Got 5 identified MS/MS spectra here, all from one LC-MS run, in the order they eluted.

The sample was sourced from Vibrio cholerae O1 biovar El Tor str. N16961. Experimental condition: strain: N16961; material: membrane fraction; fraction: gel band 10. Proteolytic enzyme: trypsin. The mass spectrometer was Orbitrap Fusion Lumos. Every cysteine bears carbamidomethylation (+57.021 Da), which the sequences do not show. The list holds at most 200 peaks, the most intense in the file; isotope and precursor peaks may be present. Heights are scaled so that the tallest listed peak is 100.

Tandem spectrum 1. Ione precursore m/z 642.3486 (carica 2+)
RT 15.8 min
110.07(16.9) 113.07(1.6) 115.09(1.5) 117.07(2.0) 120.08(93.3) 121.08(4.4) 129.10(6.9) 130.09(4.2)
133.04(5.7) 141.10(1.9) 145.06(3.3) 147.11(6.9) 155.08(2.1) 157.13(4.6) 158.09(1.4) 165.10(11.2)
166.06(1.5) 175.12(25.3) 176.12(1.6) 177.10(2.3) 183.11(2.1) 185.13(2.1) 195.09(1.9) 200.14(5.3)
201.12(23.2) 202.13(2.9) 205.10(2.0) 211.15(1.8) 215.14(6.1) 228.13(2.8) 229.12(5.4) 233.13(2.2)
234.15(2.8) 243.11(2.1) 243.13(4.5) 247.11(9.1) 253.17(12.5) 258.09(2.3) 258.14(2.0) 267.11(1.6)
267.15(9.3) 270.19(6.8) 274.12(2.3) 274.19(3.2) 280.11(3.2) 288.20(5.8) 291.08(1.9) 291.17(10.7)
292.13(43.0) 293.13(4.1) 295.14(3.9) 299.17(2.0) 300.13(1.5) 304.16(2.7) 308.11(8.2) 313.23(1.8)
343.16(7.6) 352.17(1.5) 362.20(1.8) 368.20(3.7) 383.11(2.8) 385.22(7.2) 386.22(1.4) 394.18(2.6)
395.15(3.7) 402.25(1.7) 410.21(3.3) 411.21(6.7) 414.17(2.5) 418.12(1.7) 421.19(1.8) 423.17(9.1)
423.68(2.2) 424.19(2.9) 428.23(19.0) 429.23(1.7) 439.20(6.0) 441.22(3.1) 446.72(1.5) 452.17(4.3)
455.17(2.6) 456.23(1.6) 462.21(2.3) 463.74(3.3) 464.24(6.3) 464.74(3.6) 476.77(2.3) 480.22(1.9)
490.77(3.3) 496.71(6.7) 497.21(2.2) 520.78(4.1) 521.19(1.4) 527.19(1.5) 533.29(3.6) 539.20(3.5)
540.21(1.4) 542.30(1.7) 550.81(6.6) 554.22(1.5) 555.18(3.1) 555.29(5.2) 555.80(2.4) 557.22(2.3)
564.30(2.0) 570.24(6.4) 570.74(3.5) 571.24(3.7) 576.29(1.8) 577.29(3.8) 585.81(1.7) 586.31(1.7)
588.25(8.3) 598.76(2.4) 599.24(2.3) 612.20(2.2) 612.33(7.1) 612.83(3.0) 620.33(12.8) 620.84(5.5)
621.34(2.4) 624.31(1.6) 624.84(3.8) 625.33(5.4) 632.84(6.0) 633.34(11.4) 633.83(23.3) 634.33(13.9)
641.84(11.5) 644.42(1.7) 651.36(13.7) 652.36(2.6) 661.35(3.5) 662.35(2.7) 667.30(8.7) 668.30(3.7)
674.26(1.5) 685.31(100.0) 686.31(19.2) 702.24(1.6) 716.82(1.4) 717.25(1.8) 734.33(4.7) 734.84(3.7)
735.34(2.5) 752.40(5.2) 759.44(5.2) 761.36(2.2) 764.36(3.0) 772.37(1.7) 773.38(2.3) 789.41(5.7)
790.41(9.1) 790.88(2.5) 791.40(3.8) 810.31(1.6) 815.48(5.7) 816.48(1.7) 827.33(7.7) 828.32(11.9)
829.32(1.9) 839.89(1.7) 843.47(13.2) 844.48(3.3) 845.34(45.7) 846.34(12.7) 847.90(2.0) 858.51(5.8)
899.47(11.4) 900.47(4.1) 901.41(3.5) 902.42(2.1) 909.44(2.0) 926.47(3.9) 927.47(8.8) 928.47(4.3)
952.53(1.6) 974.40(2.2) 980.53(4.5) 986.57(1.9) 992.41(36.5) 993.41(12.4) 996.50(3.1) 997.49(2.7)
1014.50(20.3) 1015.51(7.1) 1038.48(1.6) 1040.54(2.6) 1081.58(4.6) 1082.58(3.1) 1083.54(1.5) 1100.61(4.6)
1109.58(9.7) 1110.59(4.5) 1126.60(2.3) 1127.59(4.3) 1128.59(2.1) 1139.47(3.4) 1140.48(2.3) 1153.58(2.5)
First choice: LRDFTPLHER 99%
Formula: C57H90N18O16
Calculated monoisotopic mass: 1282.6782 Da
Intensity explained: 29%
Protein match: Citrate synthase (VC_2092, Q9KQA8)
Peak annotations: H immonium at 110.07, F immonium at 120.08, F immonium isotope at 121.08, y1-NH3 at 158.09, y1 at 175.12, y1 isotope at 176.12, b2-NH3 at 253.17, b2 at 270.19, y2 at 304.16, b3-NH3 at 368.20, b3 at 385.22, b3 isotope at 386.22, y3 at 441.22, b8++ at 490.77, b9++ at 555.29, b9++ isotope at 555.80, y9-NH3++ at 577.29, y9++ at 585.81, y9++ isotope at 586.31, precursor-NH3++ at 633.83, precursor-NH3++ isotope at 634.33, y5 at 651.36, y5 isotope at 652.36, y6 at 752.40, a7 at 815.48, a7 isotope at 816.48, b7 at 843.47, b7 isotope at 844.48, y7 at 899.47, y7 isotope at 900.47, b8 at 980.53, y8-H2O at 996.50, y8-H2O isotope at 997.49, y8 at 1014.50, y8 isotope at 1015.51, a9 at 1081.58, a9 isotope at 1082.58, b9 at 1109.58, b9 isotope at 1110.59, y9-NH3 at 1153.58
Probable co-eluting peptide: SGFFCPCHGSK (2+, m/z 642.27): b2 at 145.06, y1 at 147.11, y2 at 234.15, y3 at 291.17, b3 at 292.13, y4 at 428.23, b4 at 439.20, y5 at 588.25, y6 at 685.31, y7 at 845.34, y8 at 992.41, y9 at 1139.47

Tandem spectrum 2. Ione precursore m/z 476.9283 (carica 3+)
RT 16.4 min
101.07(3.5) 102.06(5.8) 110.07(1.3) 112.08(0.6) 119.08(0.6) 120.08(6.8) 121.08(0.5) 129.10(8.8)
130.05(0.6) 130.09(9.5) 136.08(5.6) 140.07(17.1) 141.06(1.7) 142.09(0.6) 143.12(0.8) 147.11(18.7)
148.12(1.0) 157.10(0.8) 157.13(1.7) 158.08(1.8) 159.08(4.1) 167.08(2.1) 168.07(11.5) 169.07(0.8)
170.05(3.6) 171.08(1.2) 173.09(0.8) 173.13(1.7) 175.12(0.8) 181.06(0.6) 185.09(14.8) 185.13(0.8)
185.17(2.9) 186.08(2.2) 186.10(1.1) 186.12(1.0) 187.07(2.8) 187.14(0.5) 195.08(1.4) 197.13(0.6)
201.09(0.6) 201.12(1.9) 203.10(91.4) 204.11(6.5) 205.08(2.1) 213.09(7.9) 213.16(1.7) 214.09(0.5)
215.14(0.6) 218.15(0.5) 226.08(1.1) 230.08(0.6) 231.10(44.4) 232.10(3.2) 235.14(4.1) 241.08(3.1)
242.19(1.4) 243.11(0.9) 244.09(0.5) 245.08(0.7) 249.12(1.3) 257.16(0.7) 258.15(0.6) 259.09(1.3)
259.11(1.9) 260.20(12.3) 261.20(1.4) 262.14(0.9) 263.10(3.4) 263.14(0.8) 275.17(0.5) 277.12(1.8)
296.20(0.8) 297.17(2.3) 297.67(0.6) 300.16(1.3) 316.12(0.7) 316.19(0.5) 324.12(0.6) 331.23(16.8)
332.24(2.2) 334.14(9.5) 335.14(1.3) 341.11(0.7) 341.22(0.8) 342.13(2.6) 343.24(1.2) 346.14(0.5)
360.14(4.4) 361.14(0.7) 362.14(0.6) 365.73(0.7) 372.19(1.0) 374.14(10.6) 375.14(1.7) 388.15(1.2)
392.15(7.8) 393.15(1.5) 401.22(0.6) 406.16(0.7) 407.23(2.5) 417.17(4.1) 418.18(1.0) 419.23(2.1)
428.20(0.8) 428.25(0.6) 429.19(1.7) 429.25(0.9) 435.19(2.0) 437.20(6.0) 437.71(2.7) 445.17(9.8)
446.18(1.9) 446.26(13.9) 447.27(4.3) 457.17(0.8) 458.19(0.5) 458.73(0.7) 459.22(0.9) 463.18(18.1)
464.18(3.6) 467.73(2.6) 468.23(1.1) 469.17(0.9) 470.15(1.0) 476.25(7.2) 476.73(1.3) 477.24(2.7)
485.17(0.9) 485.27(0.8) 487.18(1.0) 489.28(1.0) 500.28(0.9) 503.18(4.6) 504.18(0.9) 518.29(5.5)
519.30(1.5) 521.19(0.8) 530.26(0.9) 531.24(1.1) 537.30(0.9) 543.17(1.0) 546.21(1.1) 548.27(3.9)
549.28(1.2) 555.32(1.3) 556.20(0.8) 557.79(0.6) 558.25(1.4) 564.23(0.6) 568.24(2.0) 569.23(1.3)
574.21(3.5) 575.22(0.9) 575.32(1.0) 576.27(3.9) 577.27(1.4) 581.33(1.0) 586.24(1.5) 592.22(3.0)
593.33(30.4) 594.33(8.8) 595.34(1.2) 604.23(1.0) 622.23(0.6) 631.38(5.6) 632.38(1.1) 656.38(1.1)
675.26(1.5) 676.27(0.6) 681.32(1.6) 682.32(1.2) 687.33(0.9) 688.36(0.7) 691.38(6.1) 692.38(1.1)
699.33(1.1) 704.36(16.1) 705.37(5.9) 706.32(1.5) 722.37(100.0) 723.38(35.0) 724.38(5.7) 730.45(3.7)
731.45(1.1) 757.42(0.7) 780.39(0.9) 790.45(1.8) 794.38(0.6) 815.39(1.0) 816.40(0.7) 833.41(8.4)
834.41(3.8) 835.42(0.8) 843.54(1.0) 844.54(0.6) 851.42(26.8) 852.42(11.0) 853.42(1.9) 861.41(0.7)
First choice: QNDEVIVLAGKDK 90%
Formula: C61H105N17O22
Calculated monoisotopic mass: 1427.7620 Da
Intensity explained: 10%
Protein match: Large ribosomal subunit protein uL24 (rplX, Q9KNZ5)
Peak annotations: a1 at 101.07, E immonium at 102.06, y1-H2O at 129.10, y1-NH3 at 130.09, y1 at 147.11, y1 isotope at 148.12, b2-NH3 at 226.08, b2 at 243.11, y2 at 262.14, y6++ at 316.19, b3-NH3 at 341.11, y7++ at 365.73, y4-H2O at 429.25, b4-H2O at 469.17, b4-NH3 at 470.15, b4 at 487.18, y5 at 518.29, y5 isotope at 519.30, a5 at 558.25, b5-H2O at 568.24, b11-H2O++ at 575.32, b5 at 586.24, y6 at 631.38, y6 isotope at 632.38, b6-H2O at 681.32, b6-H2O isotope at 682.32, b6 at 699.33, y7 at 730.45, y7 isotope at 731.45, b7-H2O at 780.39
Probable co-eluting peptide: TEEFDAIK (2+, m/z 476.73): b2 at 231.10, y2 at 260.20, y3 at 331.23, b3 at 360.14, y4 at 446.26, y5 at 593.33, b5 at 622.23, y6 at 722.37, y7 at 851.42

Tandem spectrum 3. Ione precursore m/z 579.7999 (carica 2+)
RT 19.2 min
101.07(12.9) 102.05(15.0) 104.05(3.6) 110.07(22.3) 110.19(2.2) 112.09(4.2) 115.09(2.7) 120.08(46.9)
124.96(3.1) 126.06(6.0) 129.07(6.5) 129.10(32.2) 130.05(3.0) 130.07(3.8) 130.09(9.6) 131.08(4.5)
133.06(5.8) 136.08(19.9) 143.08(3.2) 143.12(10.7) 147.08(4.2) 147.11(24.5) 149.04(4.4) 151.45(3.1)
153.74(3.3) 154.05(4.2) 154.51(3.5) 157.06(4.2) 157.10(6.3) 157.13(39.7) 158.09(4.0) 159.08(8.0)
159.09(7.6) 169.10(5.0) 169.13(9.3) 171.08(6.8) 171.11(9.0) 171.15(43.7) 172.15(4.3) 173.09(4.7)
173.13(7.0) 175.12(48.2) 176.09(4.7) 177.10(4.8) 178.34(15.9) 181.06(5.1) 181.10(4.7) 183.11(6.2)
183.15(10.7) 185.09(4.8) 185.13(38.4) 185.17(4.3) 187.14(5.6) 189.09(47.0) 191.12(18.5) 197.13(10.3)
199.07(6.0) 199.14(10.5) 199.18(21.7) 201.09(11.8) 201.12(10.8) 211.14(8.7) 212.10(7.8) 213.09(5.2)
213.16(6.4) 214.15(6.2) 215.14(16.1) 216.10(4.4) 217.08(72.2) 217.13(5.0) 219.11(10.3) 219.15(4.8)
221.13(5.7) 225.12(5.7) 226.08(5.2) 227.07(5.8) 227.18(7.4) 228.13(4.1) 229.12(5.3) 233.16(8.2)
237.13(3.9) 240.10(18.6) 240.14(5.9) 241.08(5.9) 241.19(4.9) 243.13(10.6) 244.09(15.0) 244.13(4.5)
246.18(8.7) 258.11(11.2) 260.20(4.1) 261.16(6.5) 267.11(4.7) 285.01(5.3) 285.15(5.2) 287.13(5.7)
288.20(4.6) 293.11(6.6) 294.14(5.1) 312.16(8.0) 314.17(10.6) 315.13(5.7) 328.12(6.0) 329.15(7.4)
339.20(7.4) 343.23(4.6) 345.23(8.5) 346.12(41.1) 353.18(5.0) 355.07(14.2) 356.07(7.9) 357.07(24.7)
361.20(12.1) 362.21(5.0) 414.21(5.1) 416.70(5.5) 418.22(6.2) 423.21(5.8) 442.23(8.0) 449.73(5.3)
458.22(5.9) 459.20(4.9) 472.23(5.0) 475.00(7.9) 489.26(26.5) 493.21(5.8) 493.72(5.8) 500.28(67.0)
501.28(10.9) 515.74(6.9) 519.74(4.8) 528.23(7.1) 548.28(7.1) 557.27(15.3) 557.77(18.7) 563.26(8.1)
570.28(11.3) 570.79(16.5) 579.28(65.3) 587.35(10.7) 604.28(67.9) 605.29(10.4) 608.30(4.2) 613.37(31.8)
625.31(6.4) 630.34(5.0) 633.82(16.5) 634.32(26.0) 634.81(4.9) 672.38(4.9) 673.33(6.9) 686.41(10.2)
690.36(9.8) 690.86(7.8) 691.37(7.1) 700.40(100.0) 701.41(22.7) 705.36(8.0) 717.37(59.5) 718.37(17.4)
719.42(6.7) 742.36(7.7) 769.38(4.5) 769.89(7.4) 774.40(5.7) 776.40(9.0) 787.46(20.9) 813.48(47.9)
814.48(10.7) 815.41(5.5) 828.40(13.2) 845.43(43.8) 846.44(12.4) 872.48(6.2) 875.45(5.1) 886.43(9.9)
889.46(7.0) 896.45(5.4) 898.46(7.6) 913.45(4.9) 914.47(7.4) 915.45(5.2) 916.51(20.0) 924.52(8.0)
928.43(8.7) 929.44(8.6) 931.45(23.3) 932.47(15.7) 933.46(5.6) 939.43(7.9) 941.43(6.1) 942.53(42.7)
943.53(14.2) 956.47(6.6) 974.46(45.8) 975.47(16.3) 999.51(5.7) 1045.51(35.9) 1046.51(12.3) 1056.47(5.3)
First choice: LAEQIDQWR 99%
Formula: C51H79N15O16
Calculated monoisotopic mass: 1157.5829 Da
Intensity explained: 23%
Protein match: DNA replication and repair protein RecF (recF, Q9KVX4)
Peak annotations: Q immonium at 101.07, E immonium at 102.05, R-NH3 immonium at 112.09, a2 at 157.13, y1-NH3 at 158.09, W immonium at 159.09, y1 at 175.12, b2 at 185.13, b3 at 314.17, internal AEQ at 329.15, y2 at 361.20, b4 at 442.23, y3-NH3 at 472.23, y3 at 489.26, y4 at 604.28, y4 isotope at 605.29, y5 at 717.37, y5 isotope at 718.37, y6-NH3 at 828.40, y6 at 845.43, y6 isotope at 846.44, y7-H2O at 956.47, y7 at 974.46, y7 isotope at 975.47, y8 at 1045.51, y8 isotope at 1046.51

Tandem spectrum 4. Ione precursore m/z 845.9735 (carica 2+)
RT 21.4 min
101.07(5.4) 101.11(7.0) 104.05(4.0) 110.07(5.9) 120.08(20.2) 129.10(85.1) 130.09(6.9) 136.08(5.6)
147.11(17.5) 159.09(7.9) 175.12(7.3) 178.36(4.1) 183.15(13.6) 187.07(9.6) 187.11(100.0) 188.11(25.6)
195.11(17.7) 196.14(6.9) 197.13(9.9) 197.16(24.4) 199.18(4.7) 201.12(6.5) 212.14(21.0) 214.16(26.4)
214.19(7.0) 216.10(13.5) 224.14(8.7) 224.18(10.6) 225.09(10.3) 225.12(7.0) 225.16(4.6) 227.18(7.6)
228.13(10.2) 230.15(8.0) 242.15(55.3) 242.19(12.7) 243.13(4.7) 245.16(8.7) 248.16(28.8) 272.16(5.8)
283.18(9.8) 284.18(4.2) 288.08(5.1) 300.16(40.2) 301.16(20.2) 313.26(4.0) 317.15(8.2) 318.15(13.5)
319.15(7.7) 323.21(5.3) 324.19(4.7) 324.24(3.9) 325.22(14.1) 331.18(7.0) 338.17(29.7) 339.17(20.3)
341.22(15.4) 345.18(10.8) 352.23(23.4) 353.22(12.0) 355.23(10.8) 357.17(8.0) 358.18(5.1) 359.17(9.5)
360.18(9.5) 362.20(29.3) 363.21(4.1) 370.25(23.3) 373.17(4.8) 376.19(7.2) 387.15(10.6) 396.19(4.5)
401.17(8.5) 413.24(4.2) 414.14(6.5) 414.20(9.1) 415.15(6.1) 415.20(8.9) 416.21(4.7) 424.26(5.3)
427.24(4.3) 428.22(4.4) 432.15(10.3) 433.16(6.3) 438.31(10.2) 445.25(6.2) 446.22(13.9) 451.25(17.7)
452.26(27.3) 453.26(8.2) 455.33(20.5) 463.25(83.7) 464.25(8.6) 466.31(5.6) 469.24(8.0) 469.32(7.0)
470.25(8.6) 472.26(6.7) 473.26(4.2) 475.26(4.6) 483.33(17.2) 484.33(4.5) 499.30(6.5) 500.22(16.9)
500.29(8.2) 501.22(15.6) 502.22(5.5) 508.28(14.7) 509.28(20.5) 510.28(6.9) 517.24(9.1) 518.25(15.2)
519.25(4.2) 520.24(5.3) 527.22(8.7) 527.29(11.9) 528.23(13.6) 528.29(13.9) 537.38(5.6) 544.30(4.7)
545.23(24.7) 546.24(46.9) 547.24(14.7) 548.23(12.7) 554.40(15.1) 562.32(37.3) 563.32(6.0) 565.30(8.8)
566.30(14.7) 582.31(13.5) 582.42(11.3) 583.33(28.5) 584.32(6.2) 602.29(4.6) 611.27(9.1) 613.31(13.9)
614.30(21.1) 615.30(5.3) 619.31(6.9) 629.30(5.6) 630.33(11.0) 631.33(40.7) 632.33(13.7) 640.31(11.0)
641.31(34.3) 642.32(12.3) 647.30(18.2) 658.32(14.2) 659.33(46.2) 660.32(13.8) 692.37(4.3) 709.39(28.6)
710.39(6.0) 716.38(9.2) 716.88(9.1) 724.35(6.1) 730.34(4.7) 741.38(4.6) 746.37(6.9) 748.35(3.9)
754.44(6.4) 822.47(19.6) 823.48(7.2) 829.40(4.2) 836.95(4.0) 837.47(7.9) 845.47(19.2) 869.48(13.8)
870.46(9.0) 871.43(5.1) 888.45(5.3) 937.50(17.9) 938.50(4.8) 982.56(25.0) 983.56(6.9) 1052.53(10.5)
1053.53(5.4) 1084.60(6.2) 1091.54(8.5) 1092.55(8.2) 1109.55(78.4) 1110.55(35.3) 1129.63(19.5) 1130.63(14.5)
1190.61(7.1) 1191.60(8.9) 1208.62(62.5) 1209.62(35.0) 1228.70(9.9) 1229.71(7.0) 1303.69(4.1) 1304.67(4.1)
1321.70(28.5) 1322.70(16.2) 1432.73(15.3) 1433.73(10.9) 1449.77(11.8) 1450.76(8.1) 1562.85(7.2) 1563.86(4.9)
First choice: KIQIVGDDLFVTNTK 99%
Formula: C76H127N19O24
Calculated monoisotopic mass: 1689.9301 Da
Intensity explained: 43%
Protein match: Enolase (eno, Q9KPC5)
Peak annotations: Q immonium at 101.07, a1 at 101.11, F immonium at 120.08, y1-H2O at 129.10, y1-NH3 at 130.09, y1 at 147.11, a2 at 214.19, b2-H2O at 224.18, b2-NH3 at 225.16, y2-H2O at 230.15, b2 at 242.19, y2 at 248.16, internal GDD at 288.08, internal TNT at 317.15, internal QIV at 341.22, y3-NH3 at 345.18, b3-H2O at 352.23, b3-NH3 at 353.22, internal IQI at 355.23, y3 at 362.20, y3 isotope at 363.21, b3 at 370.25, internal DLF at 376.19, internal VGDD at 387.15, internal GDDL at 401.17, y4-H2O at 445.25, y4-NH3 at 446.22, a4 at 455.33, y4 at 463.25, y4 isotope at 464.25, b4-NH3 at 466.31, internal DLFV at 475.26, b4 at 483.33, b4 isotope at 484.33, y5 at 562.32, y5 isotope at 563.32, y6-NH3 at 692.37, y6 at 709.39, y6 isotope at 710.39, y13-H2O++ at 716.38, y13-H2O++ isotope at 716.88, b7 at 754.44, y7 at 822.47, y7 isotope at 823.48, precursor-NH3++ at 837.47, b8 at 869.48, y8 at 937.50, y8 isotope at 938.50, b9 at 982.56, b9 isotope at 983.56, y9 at 1052.53, y9 isotope at 1053.53, y10-H2O at 1091.54, y10-H2O isotope at 1092.55, y10 at 1109.55, y10 isotope at 1110.55, b10 at 1129.63, b10 isotope at 1130.63, y11-H2O at 1190.61, y11-NH3 at 1191.60, y11 at 1208.62, y11 isotope at 1209.62, b11 at 1228.70, b11 isotope at 1229.71, y12-H2O at 1303.69, y12-NH3 at 1304.67, y12 at 1321.70, y12 isotope at 1322.70, y13-NH3 at 1432.73, y13-NH3 isotope at 1433.73, y13 at 1449.77, y13 isotope at 1450.76, y14 at 1562.85, y14 isotope at 1563.86

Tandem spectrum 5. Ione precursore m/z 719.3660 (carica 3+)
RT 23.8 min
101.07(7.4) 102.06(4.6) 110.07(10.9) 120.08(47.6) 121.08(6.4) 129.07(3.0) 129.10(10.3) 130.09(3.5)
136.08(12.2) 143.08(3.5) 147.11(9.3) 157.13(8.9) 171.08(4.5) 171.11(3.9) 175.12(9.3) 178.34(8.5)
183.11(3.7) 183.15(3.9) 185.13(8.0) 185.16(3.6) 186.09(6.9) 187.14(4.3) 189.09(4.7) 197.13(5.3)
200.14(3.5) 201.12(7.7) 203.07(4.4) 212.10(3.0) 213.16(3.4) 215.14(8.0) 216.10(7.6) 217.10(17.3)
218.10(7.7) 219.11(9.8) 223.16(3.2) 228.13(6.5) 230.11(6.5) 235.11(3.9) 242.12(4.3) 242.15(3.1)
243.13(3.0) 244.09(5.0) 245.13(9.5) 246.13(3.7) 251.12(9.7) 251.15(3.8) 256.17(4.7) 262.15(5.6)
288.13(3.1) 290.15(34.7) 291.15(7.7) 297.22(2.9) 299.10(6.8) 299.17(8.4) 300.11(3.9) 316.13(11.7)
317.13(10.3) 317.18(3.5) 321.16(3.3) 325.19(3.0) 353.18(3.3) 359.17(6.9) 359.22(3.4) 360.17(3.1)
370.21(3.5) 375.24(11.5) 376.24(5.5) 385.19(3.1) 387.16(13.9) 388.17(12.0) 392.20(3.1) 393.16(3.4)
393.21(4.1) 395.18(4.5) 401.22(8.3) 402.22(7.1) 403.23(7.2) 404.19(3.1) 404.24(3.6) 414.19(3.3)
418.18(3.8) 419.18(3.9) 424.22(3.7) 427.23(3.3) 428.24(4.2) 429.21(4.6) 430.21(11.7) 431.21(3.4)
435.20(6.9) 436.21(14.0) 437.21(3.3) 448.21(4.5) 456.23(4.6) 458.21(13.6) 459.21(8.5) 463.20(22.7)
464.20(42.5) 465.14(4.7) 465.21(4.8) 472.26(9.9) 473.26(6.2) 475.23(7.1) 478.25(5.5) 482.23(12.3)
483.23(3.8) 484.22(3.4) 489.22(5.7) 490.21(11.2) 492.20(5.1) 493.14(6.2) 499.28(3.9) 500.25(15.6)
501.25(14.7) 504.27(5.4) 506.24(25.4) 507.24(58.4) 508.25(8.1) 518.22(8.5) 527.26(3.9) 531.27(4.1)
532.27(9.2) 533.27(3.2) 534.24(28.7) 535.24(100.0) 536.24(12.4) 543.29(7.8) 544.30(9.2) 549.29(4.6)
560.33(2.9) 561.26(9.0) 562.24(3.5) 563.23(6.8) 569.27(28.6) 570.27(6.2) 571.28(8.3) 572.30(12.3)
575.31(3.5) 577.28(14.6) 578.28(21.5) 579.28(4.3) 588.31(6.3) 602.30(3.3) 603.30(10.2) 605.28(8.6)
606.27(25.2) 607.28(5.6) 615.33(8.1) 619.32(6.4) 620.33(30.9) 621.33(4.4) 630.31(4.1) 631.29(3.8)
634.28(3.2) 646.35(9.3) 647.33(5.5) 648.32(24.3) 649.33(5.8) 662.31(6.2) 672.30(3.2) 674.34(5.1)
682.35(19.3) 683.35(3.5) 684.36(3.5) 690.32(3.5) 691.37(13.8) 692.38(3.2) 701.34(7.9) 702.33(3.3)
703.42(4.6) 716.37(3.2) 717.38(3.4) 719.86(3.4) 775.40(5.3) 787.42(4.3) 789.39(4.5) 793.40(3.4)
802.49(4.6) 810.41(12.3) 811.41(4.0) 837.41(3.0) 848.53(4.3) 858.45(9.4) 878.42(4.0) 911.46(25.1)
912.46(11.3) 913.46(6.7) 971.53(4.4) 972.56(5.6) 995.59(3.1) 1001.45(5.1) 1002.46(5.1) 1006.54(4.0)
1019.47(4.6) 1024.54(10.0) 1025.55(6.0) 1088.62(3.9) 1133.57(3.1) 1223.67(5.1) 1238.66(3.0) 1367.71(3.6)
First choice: TSASTNQVETLLTQLSGYSR 90%
Formula: C90H150N26O35
Calculated monoisotopic mass: 2155.0757 Da
Intensity explained: 16%
Protein match: Methyl-accepting chemotaxis protein (VC_A0031, Q9KND4)
Peak annotations: Q immonium at 101.07, E immonium at 102.06, Y immonium at 136.08, b2-H2O at 171.08, y1 at 175.12, b2 at 189.09, b3-H2O at 242.12, y2-NH3 at 245.13, y2-NH3 isotope at 246.13, y2 at 262.15, b5 at 448.21, y8++ at 456.23, y4 at 482.23, y4 isotope at 483.23, b6 at 562.24, y5 at 569.27, y5 isotope at 570.27, a7 at 662.31, b7-H2O at 672.30, y6 at 682.35, y12++ at 684.36, b7 at 690.32, b8 at 789.39, y7-NH3 at 793.40, y7 at 810.41, y7 isotope at 811.41, y8 at 911.46, y8 isotope at 912.46, y8 2nd isotope at 913.46, b10-H2O at 1001.45, b10-H2O isotope at 1002.46, y9-H2O at 1006.54, b10 at 1019.47, y9 at 1024.54, y11 at 1238.66, y12 at 1367.71